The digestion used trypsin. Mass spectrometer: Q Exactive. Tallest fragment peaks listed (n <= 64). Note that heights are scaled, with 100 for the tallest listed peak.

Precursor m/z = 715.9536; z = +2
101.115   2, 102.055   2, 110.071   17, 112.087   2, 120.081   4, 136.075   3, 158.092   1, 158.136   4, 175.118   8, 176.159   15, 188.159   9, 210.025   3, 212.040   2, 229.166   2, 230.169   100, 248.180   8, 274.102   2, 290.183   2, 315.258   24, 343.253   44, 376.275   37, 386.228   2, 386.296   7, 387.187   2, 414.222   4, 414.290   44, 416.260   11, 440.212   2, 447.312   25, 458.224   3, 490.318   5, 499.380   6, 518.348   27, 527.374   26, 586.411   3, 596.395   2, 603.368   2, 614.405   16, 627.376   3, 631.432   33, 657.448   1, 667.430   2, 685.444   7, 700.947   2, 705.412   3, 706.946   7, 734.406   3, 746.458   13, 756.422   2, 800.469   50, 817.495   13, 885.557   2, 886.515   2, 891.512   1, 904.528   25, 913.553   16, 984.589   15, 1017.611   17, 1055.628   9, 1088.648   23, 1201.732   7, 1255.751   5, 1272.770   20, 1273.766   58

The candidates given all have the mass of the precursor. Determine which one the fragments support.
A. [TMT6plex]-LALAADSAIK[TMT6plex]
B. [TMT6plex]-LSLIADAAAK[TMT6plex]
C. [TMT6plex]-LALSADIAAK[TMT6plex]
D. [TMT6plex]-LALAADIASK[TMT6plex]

Option C, [TMT6plex]-LALSADIAAK[TMT6plex]. Matched b and y ions per candidate: 8 for A, 8 for B, 18 for C and 8 for D.

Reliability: near certain
Interpreted peaks: 376.275: y1, 447.312: y2, 518.348: y3, 631.432: y4, 746.458: y5, 817.495: y6, 904.528: y7, 1017.611: y8, 1088.648: y9, 343.253: b1, 414.290: b2, 527.374: b3, 614.405: b4, 685.444: b5, 800.469: b6, 913.553: b7, 984.589: b8, 1055.628: b9, 886.515: y7-H2O, 596.395: b4-H2O, 667.430: b5-H2O, 315.258: a1, 386.296: a2, 499.380: a3, 586.411: a4, 657.448: a5, 885.557: a7, 706.946: p-H2O 2+, 274.102: internal SAD, 387.187: internal LSAD, 230.169: whole tag